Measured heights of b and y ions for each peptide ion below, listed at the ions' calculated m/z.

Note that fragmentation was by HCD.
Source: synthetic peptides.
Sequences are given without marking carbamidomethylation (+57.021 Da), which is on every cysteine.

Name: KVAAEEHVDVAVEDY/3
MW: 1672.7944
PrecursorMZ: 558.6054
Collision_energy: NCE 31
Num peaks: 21
182.081 999 y1
228.171 30 b2
297.108 464 y2
299.208 27 b3
383.198 55 b7++
426.151 20 y3
432.732 33 b8++
490.246 413 b9++
499.287 28 b5
539.780 408 b10++
575.299 755 b11++
624.833 153 b12++
628.330 18 b6
689.354 50 b13++
695.325 25 y6
746.868 60 b14++
765.389 44 b7
864.457 39 b8
979.484 27 b9
1078.553 36 b10
1149.590 53 b11

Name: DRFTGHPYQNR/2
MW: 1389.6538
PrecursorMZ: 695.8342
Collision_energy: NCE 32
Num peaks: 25
175.119 134 y1
272.135 104 b2
289.162 19 y2
357.670 12 b6++
407.701 17 y6++
417.220 22 y3
419.204 15 b3
436.212 17 y7++
486.736 16 y8++
487.728 21 b8++
520.251 20 b4
551.757 35 b9++
560.270 57 y9++
577.273 32 b5
608.778 35 b10++
638.321 999 y10++
677.337 284 y5
714.332 183 b6
814.395 42 y6
871.417 55 y7
972.465 55 y8
974.448 30 b8
1102.506 29 b9
1119.533 137 y9
1216.549 62 b10

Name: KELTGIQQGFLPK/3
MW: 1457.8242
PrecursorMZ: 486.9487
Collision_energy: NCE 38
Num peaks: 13
147.113 268 y1
244.166 999 y2
258.145 106 b2
357.250 169 y3
371.229 73 b3
472.277 28 b4
504.318 29 y4
529.298 452 b5
561.340 166 y5
642.382 200 b6
689.398 120 y6
770.441 36 b7
817.457 34 y7